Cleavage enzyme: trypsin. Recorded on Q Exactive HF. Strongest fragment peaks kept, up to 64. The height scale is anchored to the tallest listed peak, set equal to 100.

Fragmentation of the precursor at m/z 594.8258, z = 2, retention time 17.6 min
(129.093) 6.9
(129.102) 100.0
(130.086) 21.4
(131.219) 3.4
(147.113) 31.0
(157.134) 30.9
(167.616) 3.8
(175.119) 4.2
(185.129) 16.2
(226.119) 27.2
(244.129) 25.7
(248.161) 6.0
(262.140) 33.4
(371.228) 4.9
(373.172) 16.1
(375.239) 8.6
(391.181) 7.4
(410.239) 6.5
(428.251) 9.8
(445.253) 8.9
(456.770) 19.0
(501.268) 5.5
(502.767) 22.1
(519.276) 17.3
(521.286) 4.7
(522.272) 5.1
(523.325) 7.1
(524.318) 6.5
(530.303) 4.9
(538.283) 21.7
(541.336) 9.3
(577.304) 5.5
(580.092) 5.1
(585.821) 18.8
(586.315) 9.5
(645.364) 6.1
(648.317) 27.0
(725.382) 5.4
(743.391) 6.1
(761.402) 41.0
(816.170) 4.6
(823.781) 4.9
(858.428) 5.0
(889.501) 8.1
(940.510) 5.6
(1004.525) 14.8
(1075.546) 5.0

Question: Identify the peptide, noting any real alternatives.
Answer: LADKIEKEDK
Reliability: 99%
Other candidates: none found

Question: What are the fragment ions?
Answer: 129.102 y1-H2O, 130.086 y1-NH3, 147.113 y1, 157.134 a2, 185.129 b2, 244.129 y2-H2O, 262.140 y2, 371.228 internal-KIE, 373.172 y3-H2O, 391.181 y3, 410.239 b4-H2O, 428.251 b4, 445.253 y7²⁺, 501.268 y4-H2O, 502.767 y8²⁺, 519.276 y4, 523.325 b5-H2O, 538.283 y9²⁺, 541.336 b5, 585.821 p-H2O²⁺, 586.315 p-NH3²⁺, 648.317 y5, 743.391 y6-H2O, 761.402 y6, 889.501 y7, 1004.525 y8